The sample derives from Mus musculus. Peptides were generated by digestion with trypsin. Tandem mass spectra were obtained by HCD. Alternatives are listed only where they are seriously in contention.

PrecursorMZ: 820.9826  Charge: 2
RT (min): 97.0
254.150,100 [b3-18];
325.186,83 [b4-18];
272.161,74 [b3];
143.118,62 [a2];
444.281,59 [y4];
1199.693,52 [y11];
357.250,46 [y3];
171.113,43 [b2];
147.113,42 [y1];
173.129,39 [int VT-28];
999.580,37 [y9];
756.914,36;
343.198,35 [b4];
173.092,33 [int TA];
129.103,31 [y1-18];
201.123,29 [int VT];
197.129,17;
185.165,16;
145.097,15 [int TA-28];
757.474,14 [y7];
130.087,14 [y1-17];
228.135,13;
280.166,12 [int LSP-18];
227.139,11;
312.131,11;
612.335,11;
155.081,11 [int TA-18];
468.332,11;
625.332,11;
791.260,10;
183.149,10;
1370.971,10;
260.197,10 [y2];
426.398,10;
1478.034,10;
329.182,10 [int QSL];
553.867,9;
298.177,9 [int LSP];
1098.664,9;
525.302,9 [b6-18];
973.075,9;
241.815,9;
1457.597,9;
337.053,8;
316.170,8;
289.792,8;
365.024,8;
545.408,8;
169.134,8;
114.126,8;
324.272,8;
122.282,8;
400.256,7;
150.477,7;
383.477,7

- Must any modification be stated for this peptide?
  No, nothing to report.

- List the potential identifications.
  GITAVTVNQSLLSPLK [99%]

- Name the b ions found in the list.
  b2, b3 and b4.

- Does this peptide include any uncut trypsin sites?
  Zero missed sites.

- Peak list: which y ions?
  y1, y2, y3, y4, y7, y9 and y11.